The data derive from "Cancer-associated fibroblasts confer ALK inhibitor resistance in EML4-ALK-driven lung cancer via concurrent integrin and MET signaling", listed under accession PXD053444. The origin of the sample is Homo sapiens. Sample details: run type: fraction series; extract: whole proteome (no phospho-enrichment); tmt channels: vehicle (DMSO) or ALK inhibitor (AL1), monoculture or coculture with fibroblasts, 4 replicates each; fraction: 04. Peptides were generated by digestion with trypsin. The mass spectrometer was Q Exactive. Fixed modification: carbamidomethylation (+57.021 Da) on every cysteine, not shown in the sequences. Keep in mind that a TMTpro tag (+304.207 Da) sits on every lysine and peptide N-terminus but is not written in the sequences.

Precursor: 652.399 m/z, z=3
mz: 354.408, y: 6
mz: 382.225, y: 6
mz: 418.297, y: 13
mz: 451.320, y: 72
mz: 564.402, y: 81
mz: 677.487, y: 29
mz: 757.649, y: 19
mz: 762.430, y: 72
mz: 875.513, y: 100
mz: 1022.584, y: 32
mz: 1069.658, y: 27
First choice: ITQDIFQQLLK
Conf.: high, 99%
Runners-up: none
Chemical formula: C78[13C]14H153N17[15N]4O24; Calculated mass: 1954.1748 Da; Intensity explained: 87%; Backbone bonds with an ion: 7 of 10; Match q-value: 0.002; Protein match: Methionine--tRNA ligase, cytoplasmic (MARS1, P56192); Protein positions: 365-375; Observed mass: 1954.175 Da; Residues whose order the peaks leave open: T2-D4
Peak labels: b5+ (875.51); y2+ (564.40); y1+ (451.32); b4+ (762.43); b6+ (1022.58); y3+ (677.49); b1+ (418.30)